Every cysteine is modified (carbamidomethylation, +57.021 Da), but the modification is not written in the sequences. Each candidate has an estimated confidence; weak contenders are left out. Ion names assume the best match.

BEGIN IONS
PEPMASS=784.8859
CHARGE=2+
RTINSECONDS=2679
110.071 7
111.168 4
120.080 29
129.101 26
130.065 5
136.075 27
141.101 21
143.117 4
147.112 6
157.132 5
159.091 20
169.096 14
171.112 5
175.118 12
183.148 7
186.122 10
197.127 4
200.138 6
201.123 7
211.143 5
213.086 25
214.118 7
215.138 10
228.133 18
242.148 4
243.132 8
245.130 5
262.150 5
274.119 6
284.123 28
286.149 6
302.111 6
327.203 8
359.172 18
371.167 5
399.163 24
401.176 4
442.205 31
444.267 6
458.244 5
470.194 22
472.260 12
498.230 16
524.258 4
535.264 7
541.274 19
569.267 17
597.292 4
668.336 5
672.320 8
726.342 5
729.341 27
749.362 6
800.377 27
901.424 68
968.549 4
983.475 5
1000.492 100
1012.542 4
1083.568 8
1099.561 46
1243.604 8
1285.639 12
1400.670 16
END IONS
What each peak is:
y9	1000.492
y8	901.424
y10	1099.561
b3	284.123
y6	729.341
y7	800.377
int PD	213.086
int PDW	399.163
a2	141.101
imm(W)	159.091
y10-H2O^2	541.274
b5	569.267
int PDWV	498.230
y12	1400.670
b2	169.096
y11	1285.639
y1	175.118
y5	672.320
y4	535.264
imm(H)	110.071
int VT	201.123
y13^2	749.362
int DW	302.111
int CI	274.119
y2	262.150
y9-NH3	983.475
b6	668.336
Candidate peptides: {"APDWVVTAGHCISR": 0.99}
Elemental formula: C68H105N21O20S
Calculated mass: 1567.7565 Da
Error: +0.4 ppm
Bonds covered: 12 of 13
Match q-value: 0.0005
Peptide ends: one end was not made by the enzyme
Residues whose order the peaks leave open: C11-I12

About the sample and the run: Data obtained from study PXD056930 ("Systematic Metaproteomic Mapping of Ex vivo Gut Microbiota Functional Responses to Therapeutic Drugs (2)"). Ex vivo fecal microbiota cultured with drugs; proteins trypsin-digested; label-free nanoLC-MS/MS on C18 tip column, 1 h gradient, Orbitrap Exploris 480, DDA top-15 HCD. Sample conditions: organism: human gut metagenome; material: feces (ex vivo cultured gut microbiota). The digestion used trypsin. Instrument used: Orbitrap Exploris 480. Fragmentation used: HCD.